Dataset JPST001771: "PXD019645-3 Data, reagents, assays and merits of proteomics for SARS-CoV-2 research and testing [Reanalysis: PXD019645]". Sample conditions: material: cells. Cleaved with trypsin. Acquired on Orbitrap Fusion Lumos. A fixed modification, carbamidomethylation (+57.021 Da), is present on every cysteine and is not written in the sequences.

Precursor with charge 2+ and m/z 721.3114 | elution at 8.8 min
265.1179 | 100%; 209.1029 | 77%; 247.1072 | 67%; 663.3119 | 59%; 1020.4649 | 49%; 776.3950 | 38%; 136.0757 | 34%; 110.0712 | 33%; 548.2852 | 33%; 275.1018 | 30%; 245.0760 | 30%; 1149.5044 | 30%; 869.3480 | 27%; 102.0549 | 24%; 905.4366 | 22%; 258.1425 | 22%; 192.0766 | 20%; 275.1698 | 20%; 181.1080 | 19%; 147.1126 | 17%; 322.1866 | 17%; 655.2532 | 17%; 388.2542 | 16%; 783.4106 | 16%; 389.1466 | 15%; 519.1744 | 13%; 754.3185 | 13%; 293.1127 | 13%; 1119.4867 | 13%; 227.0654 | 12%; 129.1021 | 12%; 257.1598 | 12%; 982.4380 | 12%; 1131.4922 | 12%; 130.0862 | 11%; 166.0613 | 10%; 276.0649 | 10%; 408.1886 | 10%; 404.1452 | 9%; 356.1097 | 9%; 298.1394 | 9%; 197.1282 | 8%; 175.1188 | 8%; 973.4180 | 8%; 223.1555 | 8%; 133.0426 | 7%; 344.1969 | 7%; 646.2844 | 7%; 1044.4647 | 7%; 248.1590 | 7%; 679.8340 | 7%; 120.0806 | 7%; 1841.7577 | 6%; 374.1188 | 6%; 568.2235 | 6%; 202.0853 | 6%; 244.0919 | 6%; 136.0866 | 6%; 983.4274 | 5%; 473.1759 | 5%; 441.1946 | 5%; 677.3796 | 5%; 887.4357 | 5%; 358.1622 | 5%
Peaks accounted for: 147.1126 = y1, 275.1698 = y2, 388.2542 = y3, 548.2852 = y4, 663.3119 = y5, 776.3950 = y6, 905.4366 = y7, 1020.4649 = y8, 1149.5044 = y9, 293.1127 = b2, 129.1021 = y1-H2O, 130.0862 = y1-NH3, 257.1598 = y2-H2O, 258.1425 = y2-NH3, 646.2844 = y5-NH3, 887.4357 = y7-H2O, 1131.4922 = y9-H2O, 275.1018 = b2-H2O, 404.1452 = b3-H2O, 519.1744 = b4-H2O, 102.0549 = a1, 265.1179 = a2, 227.0654 = int. ED-H2O, 245.0760 = int. ED, 276.0649 = int. DC, 356.1097 = int. EDE-H2O, 358.1622 = int. DEI, 374.1188 = int. EDE, 389.1466 = int. IDC, 133.0426 = C(cam) immonium, 136.0757 = Y immonium
Top hit: EYEDEIDCLQK - confident
Calculated monoisotopic mass: 1440.6079 Da
Precursor error: +0.3 ppm
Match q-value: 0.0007
Precursor neutral mass: 1440.608 Da
Residues the ladder does not order: E1-Y2